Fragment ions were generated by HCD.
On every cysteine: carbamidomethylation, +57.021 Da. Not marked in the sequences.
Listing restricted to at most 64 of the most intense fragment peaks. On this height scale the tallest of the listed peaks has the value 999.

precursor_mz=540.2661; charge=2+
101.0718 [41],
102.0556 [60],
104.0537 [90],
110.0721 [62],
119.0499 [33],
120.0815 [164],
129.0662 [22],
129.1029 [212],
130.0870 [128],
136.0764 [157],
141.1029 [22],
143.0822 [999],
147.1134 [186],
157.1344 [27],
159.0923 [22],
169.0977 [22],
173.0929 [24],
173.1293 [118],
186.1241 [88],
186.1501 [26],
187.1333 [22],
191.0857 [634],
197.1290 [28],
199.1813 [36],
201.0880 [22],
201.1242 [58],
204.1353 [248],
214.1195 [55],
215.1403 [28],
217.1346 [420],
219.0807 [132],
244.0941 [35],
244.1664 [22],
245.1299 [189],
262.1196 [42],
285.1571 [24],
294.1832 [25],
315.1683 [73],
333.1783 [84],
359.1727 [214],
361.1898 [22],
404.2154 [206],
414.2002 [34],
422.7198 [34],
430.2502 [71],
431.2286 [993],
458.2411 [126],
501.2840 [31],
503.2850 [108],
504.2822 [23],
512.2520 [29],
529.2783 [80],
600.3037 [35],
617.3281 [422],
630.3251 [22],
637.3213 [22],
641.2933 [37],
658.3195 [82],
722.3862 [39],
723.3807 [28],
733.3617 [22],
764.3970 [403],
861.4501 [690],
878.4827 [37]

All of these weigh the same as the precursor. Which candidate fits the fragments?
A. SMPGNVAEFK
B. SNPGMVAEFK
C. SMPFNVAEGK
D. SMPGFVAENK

Candidate C: SMPFNVAEGK.

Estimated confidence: almost certain, 99%
Annotation:
  102.0556 immonium E
  104.0537 immonium M
  120.0815 immonium F
  129.1029 y1-H2O
  130.0870 y1-NH3
  147.1134 y1
  173.0929 internal AE-CO
  186.1241 y2-H2O
  191.0857 a2
  201.0880 internal AE
  204.1353 y2
  214.1195 internal NV
  217.1346 internal PF-CO
  219.0807 b2
  245.1299 internal PF
  262.1196 internal FN
  285.1571 internal NVA
  315.1683 y3-H2O
  333.1783 y3
  359.1727 internal PFN
  361.1898 internal FNV
  404.2154 y4
  414.2002 internal NVAE
  422.7198 y8-NH3++
  431.2286 y8++
  458.2411 internal PFNV
  503.2850 y5
  529.2783 internal PFNVA
  600.3037 y6-NH3
  617.3281 y6
  658.3195 internal PFNVAE
  764.3970 y7
  861.4501 y8